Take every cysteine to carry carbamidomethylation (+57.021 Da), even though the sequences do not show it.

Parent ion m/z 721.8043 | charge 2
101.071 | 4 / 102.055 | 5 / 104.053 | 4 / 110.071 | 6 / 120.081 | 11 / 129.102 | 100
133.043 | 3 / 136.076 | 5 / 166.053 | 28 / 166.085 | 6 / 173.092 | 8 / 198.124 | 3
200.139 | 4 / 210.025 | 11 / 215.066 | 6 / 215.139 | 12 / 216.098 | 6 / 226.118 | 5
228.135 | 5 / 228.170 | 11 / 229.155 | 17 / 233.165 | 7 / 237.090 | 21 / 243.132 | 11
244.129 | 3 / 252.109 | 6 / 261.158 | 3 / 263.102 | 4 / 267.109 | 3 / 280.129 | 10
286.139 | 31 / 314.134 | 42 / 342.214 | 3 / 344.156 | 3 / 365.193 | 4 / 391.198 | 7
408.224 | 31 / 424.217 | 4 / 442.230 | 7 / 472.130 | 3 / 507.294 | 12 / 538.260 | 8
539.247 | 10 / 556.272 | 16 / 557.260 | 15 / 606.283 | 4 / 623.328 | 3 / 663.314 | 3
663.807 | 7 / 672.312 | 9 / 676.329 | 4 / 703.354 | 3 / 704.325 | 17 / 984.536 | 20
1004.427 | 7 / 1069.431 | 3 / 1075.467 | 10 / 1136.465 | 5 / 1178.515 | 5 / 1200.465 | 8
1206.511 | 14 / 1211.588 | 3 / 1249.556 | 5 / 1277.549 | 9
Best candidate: IEMETREDAMAM[Oxidation]
P(correct): 0.99
Elemental formula: C56H95N15O23S3 | Calculated mass: 1441.5887 Da | Precursor error: +3.7 ppm | Explained intensity: 23% | Bond coverage: 6 of 11 | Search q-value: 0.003 | Organism: Homo sapiens | Residues whose order the peaks leave open: I1-E2, E4-D8
Assigned peaks: 102.055 immonium E | 104.053 immonium M | 166.053 y1 | 173.092 y2-CH4SO | 215.139 a2 | 237.090 y2 | 243.132 b2 | 1004.427 b8 | 1069.431 y9 | 1075.467 b9 | 1136.465 y10-CH4SO | 1178.515 a10 | 1200.465 y10 | 1206.511 b10 | 1249.556 a11 | 1277.549 b11

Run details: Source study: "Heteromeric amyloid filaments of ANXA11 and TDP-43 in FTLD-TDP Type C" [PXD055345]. Organism(s): Homo sapiens. Sample details: material: prefrontal cortex, sarkosyl-insoluble filament extract; clinical group: FTLD-TDP type C; extract: sarkosyl-insoluble, chymotrypsin digest; fraction: 1. Peptides were generated by digestion with chymotrypsin. Run on Q Exactive Plus, fragmented with HCD.